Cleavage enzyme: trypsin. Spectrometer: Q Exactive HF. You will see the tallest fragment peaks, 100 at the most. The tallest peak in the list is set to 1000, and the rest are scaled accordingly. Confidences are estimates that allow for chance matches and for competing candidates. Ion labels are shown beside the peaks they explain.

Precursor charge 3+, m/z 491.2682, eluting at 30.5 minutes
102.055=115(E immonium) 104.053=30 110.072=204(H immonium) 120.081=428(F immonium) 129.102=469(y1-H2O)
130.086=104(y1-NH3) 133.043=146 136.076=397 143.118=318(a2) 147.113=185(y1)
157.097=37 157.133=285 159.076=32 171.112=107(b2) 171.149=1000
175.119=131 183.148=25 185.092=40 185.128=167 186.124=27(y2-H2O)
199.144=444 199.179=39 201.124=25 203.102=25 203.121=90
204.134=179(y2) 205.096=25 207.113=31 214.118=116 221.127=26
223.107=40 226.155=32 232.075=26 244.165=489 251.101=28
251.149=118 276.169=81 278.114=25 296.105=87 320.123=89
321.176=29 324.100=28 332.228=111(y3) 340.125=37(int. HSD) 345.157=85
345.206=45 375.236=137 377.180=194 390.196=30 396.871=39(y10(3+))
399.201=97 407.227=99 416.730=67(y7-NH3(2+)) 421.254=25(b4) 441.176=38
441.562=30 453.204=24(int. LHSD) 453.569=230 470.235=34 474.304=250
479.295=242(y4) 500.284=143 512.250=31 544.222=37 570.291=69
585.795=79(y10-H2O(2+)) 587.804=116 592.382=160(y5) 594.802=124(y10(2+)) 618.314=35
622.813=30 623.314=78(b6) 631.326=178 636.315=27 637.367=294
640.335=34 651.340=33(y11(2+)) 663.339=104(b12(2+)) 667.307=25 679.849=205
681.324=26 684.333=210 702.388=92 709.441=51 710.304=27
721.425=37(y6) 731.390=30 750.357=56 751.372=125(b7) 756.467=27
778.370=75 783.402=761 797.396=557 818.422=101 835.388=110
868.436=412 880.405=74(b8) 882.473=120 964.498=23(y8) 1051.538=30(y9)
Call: GLLHSDQELFKGK
Estimated probability: 99%
Modified residues: none
Theoretical neutral mass: 1470.7831 Da
Explained intensity: 28%
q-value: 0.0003
Observed mass: 1470.783 Da
Stretches of unproven order: G1-L2
Further peaks fit a co-eluting peptide: IAC[Carbamidomethyl]YVTVR (2+), giving y1 175.119; b2 185.128; b3 345.157; y3 375.236; y4 474.304; y5 637.367; y6 797.396; y7 868.436